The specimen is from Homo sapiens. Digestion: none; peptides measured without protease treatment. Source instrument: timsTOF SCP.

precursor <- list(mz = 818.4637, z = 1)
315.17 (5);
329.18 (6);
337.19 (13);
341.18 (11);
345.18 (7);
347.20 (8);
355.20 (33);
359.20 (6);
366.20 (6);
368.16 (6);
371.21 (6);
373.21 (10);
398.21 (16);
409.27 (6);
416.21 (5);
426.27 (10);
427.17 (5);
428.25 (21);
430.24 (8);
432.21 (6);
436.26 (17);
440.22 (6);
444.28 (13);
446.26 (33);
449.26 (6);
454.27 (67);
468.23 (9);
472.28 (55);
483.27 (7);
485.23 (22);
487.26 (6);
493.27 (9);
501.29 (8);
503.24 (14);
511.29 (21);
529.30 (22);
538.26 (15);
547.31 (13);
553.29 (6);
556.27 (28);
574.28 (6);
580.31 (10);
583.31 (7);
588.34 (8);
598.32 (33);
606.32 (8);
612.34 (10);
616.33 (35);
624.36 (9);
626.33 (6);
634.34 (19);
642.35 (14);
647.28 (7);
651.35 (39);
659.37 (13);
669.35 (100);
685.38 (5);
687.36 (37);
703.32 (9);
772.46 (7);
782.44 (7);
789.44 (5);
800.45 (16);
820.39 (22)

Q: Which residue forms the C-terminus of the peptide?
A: That is leucine or isoleucine (L/I).

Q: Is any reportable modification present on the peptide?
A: No modifications to list.

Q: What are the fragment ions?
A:
347.20 → y(4)
446.26 → y(5) +V
547.31 → y(6) +T
634.34 → y(7) +S
373.21 → b(4)
472.28 → b(5) +V
529.30 → b(6) +G
616.33 → b(7) +S
687.36 → b(8) +A
329.18 → y(4)-H2O
428.25 → y(5)-H2O
355.20 → b(4)-H2O
454.27 → b(5)-H2O
511.29 → b(6)-H2O
598.32 → b(7)-H2O
669.35 → b(8)-H2O
444.28 → a(5)
588.34 → a(7)
659.37 → a(8)
800.45 → p-H2O
315.17 → int(VGSA)

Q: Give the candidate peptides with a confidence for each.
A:
1) ALSTVGSAI: 95%